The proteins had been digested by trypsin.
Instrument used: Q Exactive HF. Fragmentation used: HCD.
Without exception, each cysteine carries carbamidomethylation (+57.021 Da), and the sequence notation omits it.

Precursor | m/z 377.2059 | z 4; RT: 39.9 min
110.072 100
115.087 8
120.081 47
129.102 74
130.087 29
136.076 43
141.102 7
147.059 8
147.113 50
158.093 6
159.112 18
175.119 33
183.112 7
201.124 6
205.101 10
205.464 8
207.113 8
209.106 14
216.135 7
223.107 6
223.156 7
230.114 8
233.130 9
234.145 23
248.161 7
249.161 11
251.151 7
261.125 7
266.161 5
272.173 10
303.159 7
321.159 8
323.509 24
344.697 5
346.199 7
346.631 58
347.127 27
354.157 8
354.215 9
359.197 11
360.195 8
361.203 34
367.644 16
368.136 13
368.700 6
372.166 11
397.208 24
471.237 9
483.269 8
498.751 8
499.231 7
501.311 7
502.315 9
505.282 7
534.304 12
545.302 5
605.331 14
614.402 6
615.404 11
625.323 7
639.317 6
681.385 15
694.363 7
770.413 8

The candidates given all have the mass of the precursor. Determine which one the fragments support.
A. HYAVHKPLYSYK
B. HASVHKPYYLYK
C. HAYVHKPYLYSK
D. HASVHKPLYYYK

Candidate C: HAYVHKPYLYSK. The counts of b and y ions that match are 6 for A, 2 for B, 9 for C and 2 for D.

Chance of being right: 0.99
Peaks accounted for:
  147.11 y1 +K
  234.15 y2 +S
  397.21 y3 +Y
  770.41 y6 +PYL
  209.11 b2 +HA
  372.17 b3 +Y
  471.24 b4 +V
  368.70 b6^2 +HK
  498.75 b8^2 +PY
  129.10 y1-18
  130.09 y1-17
  216.14 y2-18
  354.16 b3-18
  110.07 H immonium
  136.08 Y immonium